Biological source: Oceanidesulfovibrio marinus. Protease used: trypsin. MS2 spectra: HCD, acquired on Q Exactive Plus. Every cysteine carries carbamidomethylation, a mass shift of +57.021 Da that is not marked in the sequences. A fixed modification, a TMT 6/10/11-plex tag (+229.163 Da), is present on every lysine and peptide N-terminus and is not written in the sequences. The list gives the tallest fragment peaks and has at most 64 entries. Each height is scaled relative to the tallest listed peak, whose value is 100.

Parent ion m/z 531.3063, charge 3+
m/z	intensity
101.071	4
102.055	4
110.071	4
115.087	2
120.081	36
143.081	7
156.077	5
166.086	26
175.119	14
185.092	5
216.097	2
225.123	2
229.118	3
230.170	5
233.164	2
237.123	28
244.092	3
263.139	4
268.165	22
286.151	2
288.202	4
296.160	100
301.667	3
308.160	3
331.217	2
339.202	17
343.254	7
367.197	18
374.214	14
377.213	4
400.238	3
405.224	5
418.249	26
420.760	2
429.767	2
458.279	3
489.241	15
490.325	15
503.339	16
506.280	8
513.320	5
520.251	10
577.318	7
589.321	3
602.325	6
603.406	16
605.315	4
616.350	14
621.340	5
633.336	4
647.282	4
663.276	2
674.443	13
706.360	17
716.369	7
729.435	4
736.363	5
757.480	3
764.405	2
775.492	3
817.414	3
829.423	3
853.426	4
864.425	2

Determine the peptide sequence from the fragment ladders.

A neutral mass of 1590.897 Da follows from the precursor at m/z 531.3063 with charge 3+.

y ions in order from the C-terminus, measured from water plus a proton (19.018):
y1 175.119: +156.101 = R
y3 374.214: +199.095 = a gap, perhaps A + Q
y4 489.241: +115.027 = D
y5 602.325: +113.084 = L/I
y6 716.369: +114.044 = N
y7 817.414: +101.045 = T
From the last y ion up to MH+: 774.49 = a gap (residues unknown)

b ions read from the N-terminal end; the starting point is a proton (1.007):
b1 343.254: +342.247 = L/I with the terminal +229.16
b2 490.325: +147.071 = F
b3 603.406: +113.081 = L/I
b4 674.443: +71.037 = A
b5 775.492: +101.049 = T

Combined: LFLATTNLD[199.095]R. These steps give only the mass of each gap. Leu and Ile weigh the same, so both are written L.

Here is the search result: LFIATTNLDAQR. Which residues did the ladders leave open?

Gap 199.095 -> AQ (199.096)
Total: 1590.893 Da calculated, 1590.897 Da from the precursor.

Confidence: 99%
Interpreted peaks:
mz,ion
101.071,Q immonium
120.081,F immonium
175.119,y1
230.170,whole tag
286.151,y2-NH3
301.667,y5 2+
343.254,b1
374.214,y3
489.241,y4
490.325,b2
602.325,y5
603.406,b3
674.443,b4
716.369,y6
757.480,b5-H2O
775.492,b5
817.414,y7